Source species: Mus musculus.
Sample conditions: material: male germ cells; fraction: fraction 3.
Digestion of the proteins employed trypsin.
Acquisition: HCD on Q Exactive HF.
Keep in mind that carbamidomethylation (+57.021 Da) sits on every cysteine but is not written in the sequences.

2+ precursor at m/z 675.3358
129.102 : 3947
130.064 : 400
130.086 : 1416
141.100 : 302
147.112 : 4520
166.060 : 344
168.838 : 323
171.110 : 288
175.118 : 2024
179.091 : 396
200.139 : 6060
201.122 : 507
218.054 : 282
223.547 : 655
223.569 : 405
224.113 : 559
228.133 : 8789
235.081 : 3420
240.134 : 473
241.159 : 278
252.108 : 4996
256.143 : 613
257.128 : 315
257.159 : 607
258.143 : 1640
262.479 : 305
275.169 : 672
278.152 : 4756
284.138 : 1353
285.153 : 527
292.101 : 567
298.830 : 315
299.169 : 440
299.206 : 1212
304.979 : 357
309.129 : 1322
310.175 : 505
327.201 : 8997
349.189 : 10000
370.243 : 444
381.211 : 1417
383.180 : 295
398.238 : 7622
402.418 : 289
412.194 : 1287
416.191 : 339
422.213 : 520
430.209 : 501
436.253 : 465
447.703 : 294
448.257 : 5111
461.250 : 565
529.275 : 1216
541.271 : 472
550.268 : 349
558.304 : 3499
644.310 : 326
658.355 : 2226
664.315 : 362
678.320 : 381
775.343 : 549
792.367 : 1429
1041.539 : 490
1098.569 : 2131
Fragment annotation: 147.112 (y1), 275.169 (y2), 461.250 (y3), 558.304 (y4), 1041.539 (y8), 1098.569 (y9), 252.108 (b2), 309.129 (b3), 422.213 (b4), 550.268 (b5), 664.315 (b6), 792.367 (b7), 129.102 (y1-H2O), 130.086 (y1-NH3), 257.159 (y2-H2O), 258.143 (y2-NH3), 541.271 (y4-NH3), 235.081 (b2-NH3), 292.101 (b3-NH3), 775.343 (b7-NH3), 224.113 (a2), 299.169 (internal GLQ), 412.194 (internal QPW)
Sequence: NHGLQNQPWQK
Match confidence: 0.99
Modifications: none
Chemical formula: C59H88N20O17
Theoretical neutral mass: 1348.6636 Da
Precursor mass error: -4.9 ppm
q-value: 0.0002
From protein: Transcriptional repressor NF-X1 (Nfx1, B1AY10)
Protein's organism: Mus musculus
Precursor neutral mass: 1348.657 Da